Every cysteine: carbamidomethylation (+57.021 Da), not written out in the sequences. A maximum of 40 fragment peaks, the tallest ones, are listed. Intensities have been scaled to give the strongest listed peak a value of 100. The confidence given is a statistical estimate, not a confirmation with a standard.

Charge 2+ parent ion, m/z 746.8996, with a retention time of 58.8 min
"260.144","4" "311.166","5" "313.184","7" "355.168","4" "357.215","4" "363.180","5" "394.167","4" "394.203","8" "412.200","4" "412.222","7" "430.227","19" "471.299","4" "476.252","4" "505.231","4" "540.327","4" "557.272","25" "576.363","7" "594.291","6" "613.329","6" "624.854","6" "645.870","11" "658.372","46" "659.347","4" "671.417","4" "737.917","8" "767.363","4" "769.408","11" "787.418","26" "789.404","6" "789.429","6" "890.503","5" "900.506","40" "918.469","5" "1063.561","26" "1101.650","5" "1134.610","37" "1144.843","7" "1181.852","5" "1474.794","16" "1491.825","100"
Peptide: TGSIAYIEPEATLK
Probability correct: 0.90
PTMs: none | Calculated monoisotopic mass: 1491.7821 Da | Precursor mass error: +1.7 ppm | Explained intensity: 42% | Bond coverage: 5 of 13 | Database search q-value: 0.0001 | Stretches of unproven order: T1-I4, P9-K14
Peak labels: y6 = 658.372, y7 = 787.418, y8 = 900.506, y9 = 1063.561, y10 = 1134.610, b5 = 430.227, y7-H2O = 769.408, y12-NH3²⁺ = 659.347, b5-H2O = 412.222

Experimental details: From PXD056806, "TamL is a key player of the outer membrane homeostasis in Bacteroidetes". Sample organism: Flavobacterium johnsoniae. Sample conditions: medium: CYE medium. The protease here was trypsin. The spectra were recorded on timsTOF Pro.